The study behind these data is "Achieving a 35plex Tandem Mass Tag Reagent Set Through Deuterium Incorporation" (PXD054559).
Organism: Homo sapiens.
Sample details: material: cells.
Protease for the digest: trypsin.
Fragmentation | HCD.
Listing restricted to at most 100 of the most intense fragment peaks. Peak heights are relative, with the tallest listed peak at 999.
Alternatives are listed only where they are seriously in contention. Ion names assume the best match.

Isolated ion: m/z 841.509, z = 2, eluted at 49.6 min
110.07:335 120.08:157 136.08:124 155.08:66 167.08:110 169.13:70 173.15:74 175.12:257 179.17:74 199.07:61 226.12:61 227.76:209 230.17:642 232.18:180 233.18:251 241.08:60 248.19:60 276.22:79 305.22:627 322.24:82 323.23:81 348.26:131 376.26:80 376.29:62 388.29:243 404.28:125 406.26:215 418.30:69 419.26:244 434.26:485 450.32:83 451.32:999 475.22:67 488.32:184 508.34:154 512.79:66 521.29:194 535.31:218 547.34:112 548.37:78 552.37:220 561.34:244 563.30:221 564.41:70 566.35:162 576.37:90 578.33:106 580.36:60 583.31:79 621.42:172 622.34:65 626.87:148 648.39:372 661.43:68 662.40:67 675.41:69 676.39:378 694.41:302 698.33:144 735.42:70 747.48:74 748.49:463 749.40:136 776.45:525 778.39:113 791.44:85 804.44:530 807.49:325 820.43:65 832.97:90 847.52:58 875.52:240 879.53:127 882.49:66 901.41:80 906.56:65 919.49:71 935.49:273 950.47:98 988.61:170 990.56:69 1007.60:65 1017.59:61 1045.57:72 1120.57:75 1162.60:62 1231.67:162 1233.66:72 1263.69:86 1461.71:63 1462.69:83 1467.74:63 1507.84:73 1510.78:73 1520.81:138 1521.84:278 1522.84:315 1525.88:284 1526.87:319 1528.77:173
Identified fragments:
ion	m/z
y1	451.32
y2	566.35
y3	694.41
y4	807.49
y5	906.56
b1	434.26
b2	535.31
b3	648.39
b4	776.45
b5	875.52
b6	988.61
y3-H2O	676.39
y6-NH3	1017.59
a1	406.26
a5	847.52
cleaved tag	305.22
What it could be:
- (tmtpro)-ETIQVLQDK(tmtpro) (confidence 90%)
Modified residues: a TMTpro tag on the N-terminus and a TMTpro tag on K9 | Molecular formula: C62[13C]14H130N14[15N]4O23 | Cleavages seen: 8 of 8 | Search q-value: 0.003 | Source protein: Centromere-associated protein E (CENPE, Q02224) | Position in protein: 2437-2445 | Residues the ladder does not order: none